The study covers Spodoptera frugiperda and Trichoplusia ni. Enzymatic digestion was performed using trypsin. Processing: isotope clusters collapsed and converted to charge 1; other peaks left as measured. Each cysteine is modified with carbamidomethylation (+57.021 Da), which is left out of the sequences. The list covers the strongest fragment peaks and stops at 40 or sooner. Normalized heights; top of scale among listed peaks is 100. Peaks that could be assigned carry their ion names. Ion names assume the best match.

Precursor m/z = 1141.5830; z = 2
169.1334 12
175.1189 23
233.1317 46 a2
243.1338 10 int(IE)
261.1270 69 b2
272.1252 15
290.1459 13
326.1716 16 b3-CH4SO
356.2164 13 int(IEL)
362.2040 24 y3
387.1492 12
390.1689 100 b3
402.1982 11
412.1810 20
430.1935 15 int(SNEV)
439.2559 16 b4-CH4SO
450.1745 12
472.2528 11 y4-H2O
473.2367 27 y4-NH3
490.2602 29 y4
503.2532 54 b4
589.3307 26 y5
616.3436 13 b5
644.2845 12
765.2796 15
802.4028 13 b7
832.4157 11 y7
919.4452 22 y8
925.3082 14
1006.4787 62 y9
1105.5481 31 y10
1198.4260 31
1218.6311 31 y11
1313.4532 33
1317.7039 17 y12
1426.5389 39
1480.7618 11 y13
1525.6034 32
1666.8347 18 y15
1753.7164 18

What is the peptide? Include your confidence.
- M[Oxidation]IELLADYVLVSSNEVQNTK, probability 0.99

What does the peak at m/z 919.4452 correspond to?
m/z 919.4452: y8, the last 8 residues (SNEVQNTK), charge 1+.

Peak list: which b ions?
b2, b3, b4, b5 and b7.

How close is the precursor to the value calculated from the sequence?
By calculation the m/z is 1141.5829, which means an error of +0.1 ppm.

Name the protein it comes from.
Uncharacterized protein LOC118277469 isoform X1 (LOC118277469, A0A9R0EX24, Spodoptera frugiperda), residues 3042 to 3061 (not unique: other genes encoding it, 1).